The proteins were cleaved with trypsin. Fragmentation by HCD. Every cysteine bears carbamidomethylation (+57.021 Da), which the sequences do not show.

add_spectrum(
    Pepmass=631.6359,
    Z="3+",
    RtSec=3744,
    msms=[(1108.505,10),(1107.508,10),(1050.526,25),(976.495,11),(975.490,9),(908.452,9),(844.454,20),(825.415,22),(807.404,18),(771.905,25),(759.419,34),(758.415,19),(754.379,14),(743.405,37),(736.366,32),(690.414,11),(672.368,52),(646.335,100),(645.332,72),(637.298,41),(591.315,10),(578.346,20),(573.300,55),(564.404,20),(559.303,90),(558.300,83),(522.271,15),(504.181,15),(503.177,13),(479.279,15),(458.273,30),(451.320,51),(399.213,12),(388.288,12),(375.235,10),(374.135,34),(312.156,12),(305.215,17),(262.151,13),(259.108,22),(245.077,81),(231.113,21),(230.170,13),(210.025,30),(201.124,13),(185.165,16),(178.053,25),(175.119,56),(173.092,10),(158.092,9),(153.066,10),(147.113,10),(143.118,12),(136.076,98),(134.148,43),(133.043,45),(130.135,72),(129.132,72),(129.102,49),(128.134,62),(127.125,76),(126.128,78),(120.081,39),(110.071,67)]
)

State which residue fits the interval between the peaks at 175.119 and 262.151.
Delta = 87.032; match: serine (S) (residue mass 87.032).

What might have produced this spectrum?
YGIKEYACTAVDM(ox)ISR (99%)

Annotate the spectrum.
{"133.043": "immonium C(cam)", "136.076": "immonium Y", "158.092": "y1-17", "175.119": "y1", "262.151": "y2", "375.235": "y3", "458.273": "y4-64", "522.271": "y4", "573.300": "b5-18", "591.315": "b5", "637.298": "y5", "672.368": "y6-64", "736.366": "y6", "743.405": "y7-64", "754.379": "b6", "807.404": "y7", "825.415": "b7", "844.454": "y8-64", "908.452": "y8"}